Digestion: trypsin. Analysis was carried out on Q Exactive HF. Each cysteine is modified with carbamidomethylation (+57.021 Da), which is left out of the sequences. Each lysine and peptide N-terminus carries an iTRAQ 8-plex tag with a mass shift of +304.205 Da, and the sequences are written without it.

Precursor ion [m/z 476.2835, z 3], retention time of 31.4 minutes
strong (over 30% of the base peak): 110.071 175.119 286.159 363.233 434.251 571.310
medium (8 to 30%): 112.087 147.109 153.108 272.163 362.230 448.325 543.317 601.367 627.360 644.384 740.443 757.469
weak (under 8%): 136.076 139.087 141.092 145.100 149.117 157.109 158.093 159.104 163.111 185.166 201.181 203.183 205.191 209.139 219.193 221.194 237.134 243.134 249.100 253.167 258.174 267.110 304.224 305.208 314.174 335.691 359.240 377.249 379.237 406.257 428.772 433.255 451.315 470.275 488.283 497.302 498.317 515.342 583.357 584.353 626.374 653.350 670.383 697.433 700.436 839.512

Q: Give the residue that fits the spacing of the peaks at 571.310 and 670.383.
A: Subtraction gives 99.073, which matches the residue mass of valine (V) (99.068).

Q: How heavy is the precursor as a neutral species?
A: From (m/z − 1.00728) × 3 we get 1425.829 Da.

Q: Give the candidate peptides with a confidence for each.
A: EHVIEALRR (0.99)

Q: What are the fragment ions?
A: 175.119 is y1 +R; 515.342 is y4 +ALR; 258.174 is y4^2; 644.384 is y5 +E; 757.469 is y6 +I; 379.237 is y6^2; 428.772 is y7^2 +V; 497.302 is y8^2 +H; 434.251 is b1 +E; 571.310 is b2 +H; 286.159 is b2^2; 670.383 is b3 +V; 335.691 is b3^2; 157.109 is y1-18; 158.093 is y1-17; 498.317 is y4-17; 626.374 is y5-18; 627.360 is y5-17; 740.443 is y6-17; 839.512 is y7-17; 406.257 is a1; 543.317 is a2; 209.139 is HV-28 internal; 237.134 is HV internal; 243.134 is IE internal; 314.174 is IEA internal; 470.275 is EALR internal; 110.071 is Imm-H; 112.087 is Imm-R-17